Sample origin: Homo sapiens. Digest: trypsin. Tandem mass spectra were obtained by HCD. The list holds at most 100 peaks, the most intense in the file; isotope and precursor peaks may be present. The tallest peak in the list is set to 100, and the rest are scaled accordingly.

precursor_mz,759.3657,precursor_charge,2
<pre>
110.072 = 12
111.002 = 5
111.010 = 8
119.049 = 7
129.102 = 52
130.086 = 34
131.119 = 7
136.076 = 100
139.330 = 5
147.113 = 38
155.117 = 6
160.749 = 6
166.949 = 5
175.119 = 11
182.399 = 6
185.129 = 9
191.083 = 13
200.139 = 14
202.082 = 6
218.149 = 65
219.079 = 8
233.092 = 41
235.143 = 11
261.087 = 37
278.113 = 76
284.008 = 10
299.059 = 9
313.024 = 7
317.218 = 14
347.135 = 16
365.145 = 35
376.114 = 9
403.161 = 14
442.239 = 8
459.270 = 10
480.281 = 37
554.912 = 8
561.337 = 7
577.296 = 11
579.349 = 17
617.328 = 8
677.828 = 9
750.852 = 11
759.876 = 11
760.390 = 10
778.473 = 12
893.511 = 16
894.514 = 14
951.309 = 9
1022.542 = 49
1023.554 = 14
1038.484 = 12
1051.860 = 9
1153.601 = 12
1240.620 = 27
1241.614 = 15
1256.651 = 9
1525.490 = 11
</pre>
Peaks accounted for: 129.102 (y1-H2O); 130.086 (y1-NH3); 136.076 (imm(Y)); 147.113 (y1); 191.083 (int(SM-CO)); 200.139 (y2-H2O); 202.082 (int(NS)); 218.149 (y2); 219.079 (int(SM)); 261.087 (b2-NH3); 278.113 (b2); 317.218 (y3); 347.135 (b3-H2O); 365.145 (b3); 376.114 (int(MED)); 480.281 (y4); 577.296 (y10++); 579.349 (y5); 677.828 (y12++); 750.852 (parent-NH3++); 778.473 (y7); 893.511 (y8); 894.514 (y8 isotope); 1022.542 (y9); 1153.601 (y10); 1240.620 (y11); 1241.614 (y11 isotope)
What it could be:
- YNSMEDAKVYVAK | very strong
PTMs: none; Chemical formula: C67H104N16O22S; Mass error: -4.2 ppm; Cleavages seen: 11 of 12; Protein: Thioredoxin domain-containing protein 5 (TXNDC5, Q8NBS9); Organism: Homo sapiens